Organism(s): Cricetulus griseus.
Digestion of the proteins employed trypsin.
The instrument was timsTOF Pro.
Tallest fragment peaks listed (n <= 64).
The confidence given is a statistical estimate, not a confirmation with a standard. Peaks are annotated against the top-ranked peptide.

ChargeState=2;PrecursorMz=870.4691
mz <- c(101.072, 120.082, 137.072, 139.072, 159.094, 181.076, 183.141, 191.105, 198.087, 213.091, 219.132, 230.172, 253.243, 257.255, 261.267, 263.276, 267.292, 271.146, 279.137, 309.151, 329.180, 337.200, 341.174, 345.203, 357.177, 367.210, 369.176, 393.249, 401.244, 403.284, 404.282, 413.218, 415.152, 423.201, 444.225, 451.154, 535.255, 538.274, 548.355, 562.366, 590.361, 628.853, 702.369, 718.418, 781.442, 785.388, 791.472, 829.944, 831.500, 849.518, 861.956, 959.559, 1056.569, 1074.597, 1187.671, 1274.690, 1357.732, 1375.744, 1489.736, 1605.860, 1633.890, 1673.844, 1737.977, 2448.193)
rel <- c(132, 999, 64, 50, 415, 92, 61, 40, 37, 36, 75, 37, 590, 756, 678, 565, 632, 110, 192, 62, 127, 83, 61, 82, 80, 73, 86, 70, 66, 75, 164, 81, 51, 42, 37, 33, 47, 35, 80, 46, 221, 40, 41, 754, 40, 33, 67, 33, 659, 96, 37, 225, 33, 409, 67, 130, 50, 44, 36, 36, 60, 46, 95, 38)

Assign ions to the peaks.
ion	m/z
y2 +TA	191.11
b1 +[+304.2071]-V	404.28
b2 +W	590.36
b3 +Q	718.42
b4 +L	831.50
b5 +Q	959.56
b6 +D	1074.60
b7 +L	1187.67
b8 +S	1274.69
y5-H2O	535.26
b6-H2O	1056.57
a2	562.37
prec-NH3^2+	861.96
int LQD	357.18
immonium Q	101.07
immonium F	120.08
immonium W	159.09

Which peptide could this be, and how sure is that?
[+304.2071]-VWQLQDLSFQTA, confident, 99%